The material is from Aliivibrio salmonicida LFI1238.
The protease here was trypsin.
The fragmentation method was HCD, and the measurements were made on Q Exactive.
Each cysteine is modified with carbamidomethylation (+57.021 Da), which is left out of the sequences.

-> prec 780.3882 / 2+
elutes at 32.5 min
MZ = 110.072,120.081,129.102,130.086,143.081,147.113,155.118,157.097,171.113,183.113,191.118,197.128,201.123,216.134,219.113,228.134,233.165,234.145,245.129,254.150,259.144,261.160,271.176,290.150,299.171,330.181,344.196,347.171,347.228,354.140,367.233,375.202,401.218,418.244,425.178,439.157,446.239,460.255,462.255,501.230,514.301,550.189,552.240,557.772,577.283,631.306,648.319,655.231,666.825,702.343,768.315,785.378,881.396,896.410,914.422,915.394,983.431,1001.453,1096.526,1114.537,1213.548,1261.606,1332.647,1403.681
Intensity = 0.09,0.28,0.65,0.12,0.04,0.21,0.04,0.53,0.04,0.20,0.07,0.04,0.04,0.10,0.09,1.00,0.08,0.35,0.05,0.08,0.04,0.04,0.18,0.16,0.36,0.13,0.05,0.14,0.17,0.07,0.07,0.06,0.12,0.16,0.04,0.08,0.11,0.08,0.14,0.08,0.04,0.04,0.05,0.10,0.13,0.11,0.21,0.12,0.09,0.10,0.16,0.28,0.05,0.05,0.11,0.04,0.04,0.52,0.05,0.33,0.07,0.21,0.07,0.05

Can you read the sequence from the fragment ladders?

The precursor ion (m/z 780.3882, charge 2+) has a neutral mass of 1558.762 Da.

y series, read from the C-terminus, beginning at water plus a proton (19.018):
y1 147.113: +128.095 = K
y2 234.145: +87.032 = S
y3 347.228: +113.083 = L/I
y4 462.255: +115.027 = D
y5 577.283: +115.028 = D
y6 648.319: +71.036 = A
y7 785.378: +137.059 = H
y8 914.422: +129.044 = E
y9 1001.453: +87.031 = S
y10 1114.537: +113.084 = L/I
y11 1261.606: +147.069 = F
y12 1332.647: +71.041 = A
y13 1403.681: +71.034 = A
MH+ minus the last y ion: 156.09 = a mass that would fit R, or G + V

From a start of one proton (1.007), the b ions read from the N-terminal end:
b? 157.097: +156.090 = a mass that would fit R, or G + V
b? 228.134: +71.037 = A
b? 299.171: +71.037 = A
b? 446.239: +147.068 = F
b? 1213.548: +767.309 = a stretch of undetermined residues
From the final b ion to the whole peptide (MH+ minus water): 328.21 = a stretch of undetermined residues

These steps get as far as (156.090 Da)AAFLSEHADDLSK, leaving the gaps open. Mass does not tell L from I, so L stands for either.

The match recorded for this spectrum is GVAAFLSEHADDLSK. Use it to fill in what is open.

156.090 = GV (calculated 156.090)
The peptide's calculated mass is 1558.763 Da.

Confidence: very high, 99%
Fragment ions: [(228.134, "b3"), (129.102, "a2"), (157.097, "b2"), (1001.453, "y9"), (299.171, "b4"), (234.145, "y2"), (1114.537, "y10"), (785.378, "y7"), (120.081, "imm(F)"), (1261.606, "y11"), (648.319, "y6"), (147.113, "y1"), (183.113, "internal LS-H2O"), (271.176, "a4"), (347.228, "y3"), (418.244, "a5"), (290.150, "internal AAF"), (462.255, "y4"), (577.283, "y5"), (130.086, "y1-NH3"), (914.422, "y8"), (631.306, "y11^2+"), (446.239, "b5"), (702.343, "y13^2+"), (557.772, "y10^2+"), (216.134, "y2-H2O"), (219.113, "internal AF"), (110.072, "imm(H)"), (666.825, "y12^2+"), (439.157, "internal HADD"), (233.165, "internal FL-CO"), (501.230, "y9^2+"), (191.118, "internal AF-CO"), (1332.647, "y12"), (1213.548, "b12"), (354.140, "internal SEH"), (1096.526, "y10-H2O"), (1403.681, "y13"), (896.410, "y8-H2O"), (261.160, "internal FL"), (201.123, "internal LS"), (143.081, "internal AA"), (425.178, "internal SEHA"), (171.113, "internal VA")]